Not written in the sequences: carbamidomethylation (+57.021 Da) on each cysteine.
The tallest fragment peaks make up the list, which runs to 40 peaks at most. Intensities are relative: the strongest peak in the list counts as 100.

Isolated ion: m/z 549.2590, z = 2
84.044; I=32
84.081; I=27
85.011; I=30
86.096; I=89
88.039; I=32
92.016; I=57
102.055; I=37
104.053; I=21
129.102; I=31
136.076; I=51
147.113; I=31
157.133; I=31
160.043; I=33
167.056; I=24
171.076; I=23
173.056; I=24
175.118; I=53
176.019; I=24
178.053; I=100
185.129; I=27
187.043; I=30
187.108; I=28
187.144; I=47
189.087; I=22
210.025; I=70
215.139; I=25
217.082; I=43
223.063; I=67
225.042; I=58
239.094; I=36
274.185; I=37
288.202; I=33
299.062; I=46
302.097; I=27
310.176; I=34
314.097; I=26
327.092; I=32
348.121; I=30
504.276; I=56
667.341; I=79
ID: ESDVYTEVR
Estimated probability: 0.99
Close rivals: none found
Modified residues: none
Monoisotopic mass: 1096.5037 Da
Error: -0.2 ppm
Bonds covered: 5 of 8
Order not shown by the fragments: E1-S2, D3-V4, T6-E7
Peak annotations:
84.044; I=32 = immonium E-H2O
84.081; I=27 = ?
85.011; I=30 = ?
86.096; I=89 = ?
88.039; I=32 = immonium D
92.016; I=57 = ?
102.055; I=37 = a1+
104.053; I=21 = ?
129.102; I=31 = ?
136.076; I=51 = immonium Y
147.113; I=31 = ?
157.133; I=31 = ?
160.043; I=33 = ?
167.056; I=24 = ?
171.076; I=23 = ?
173.056; I=24 = ?
175.118; I=53 = y1+
176.019; I=24 = ?
178.053; I=100 = ?
185.129; I=27 = ?
187.043; I=30 = ?
187.108; I=28 = ?
187.144; I=47 = ?
189.087; I=22 = a2+
210.025; I=70 = ?
215.139; I=25 = ?
217.082; I=43 = b2+
223.063; I=67 = ?
225.042; I=58 = ?
239.094; I=36 = ?
274.185; I=37 = y2+
288.202; I=33 = ?
299.062; I=46 = ?
302.097; I=27 = ?
310.176; I=34 = ?
314.097; I=26 = b3-H2O+
327.092; I=32 = ?
348.121; I=30 = ?
504.276; I=56 = y4+
667.341; I=79 = y5+

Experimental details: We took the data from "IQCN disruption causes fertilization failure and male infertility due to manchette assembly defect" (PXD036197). The sample was taken from Mus musculus. The protein sample was treated with trypsin for digestion. Instrument of acquisition: Q Exactive HF. These are deconvoluted peaks, so an ion of higher charge, the precursor included, can appear at its 1+ m/z.